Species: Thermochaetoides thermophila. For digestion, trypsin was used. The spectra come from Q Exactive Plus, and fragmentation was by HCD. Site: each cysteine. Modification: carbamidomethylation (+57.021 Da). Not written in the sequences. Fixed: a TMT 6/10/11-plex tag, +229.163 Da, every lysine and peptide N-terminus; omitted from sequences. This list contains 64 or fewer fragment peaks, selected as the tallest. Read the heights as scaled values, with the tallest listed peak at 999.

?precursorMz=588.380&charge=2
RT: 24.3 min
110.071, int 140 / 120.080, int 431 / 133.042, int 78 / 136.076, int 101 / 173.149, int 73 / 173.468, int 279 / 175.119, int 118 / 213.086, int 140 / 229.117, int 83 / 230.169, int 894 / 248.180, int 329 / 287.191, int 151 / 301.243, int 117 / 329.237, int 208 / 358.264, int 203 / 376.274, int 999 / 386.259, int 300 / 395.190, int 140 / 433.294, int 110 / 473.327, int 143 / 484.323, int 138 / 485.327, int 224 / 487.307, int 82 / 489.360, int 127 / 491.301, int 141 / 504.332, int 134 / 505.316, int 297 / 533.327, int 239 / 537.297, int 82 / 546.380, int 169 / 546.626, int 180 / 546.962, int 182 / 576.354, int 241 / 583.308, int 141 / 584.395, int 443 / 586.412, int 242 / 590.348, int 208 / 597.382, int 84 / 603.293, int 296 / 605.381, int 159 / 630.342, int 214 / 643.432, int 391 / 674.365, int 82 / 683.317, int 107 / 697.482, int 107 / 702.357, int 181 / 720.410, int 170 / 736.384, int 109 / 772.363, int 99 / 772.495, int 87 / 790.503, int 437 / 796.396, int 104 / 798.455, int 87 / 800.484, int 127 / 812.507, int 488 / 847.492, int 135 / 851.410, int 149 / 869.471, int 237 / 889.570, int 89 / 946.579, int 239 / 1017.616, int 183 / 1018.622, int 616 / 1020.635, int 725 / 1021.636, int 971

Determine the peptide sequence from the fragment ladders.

The precursor appears at m/z 588.380 with charge 2+; its neutral mass is 1174.745 Da.

y series (read from the C-terminus; start 19.018, water plus a proton):
y1 376.274: +357.256 = K(+229.16)
y2 489.360: +113.086 = L/I
y3 586.412: +97.052 = P
y4 643.432: +57.020 = G
y5 790.503: +147.071 = F
y6 889.570: +99.067 = V
Taking the last y ion from MH+ leaves 286.18 = G with the terminal +229.16

Starting from a proton (1.007), the b series reads from the N-terminus:
b1 287.191: +286.184 = G with the terminal +229.16
b2 386.259: +99.068 = V
b3 533.327: +147.068 = F
b4 590.348: +57.021 = G
b6 800.484: +210.136 = perhaps L/I + P (order unknown)
Last b ion to whole peptide (MH+, less water): 357.26 = K(+229.16)

Match = GVFGPLK, mass (calc.) = 1174.748 Da. The ladders do not distinguish L from I.

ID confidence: high, 99%
Identified fragments: y1 (376.274) | whole tag (230.169) | y5 (790.503) | F immonium (120.080) | y4 (643.432) | b2 (386.259) | y3 (586.412) | b3 (533.327) | b4 (590.348) | a2 (358.264) | b1 (287.191) | y2 (489.360) | b6 (800.484) | y6 (889.570) | a6 (772.495)
Probably mixed in: VVGVIDVDCAEK (3+, m/z 588.00): b3 (485.327) | y2 (505.316) | y3 (576.354) | b4 (584.395) | b5 (697.482) | y4 (736.384) | b6 (812.507) | y5 (851.410)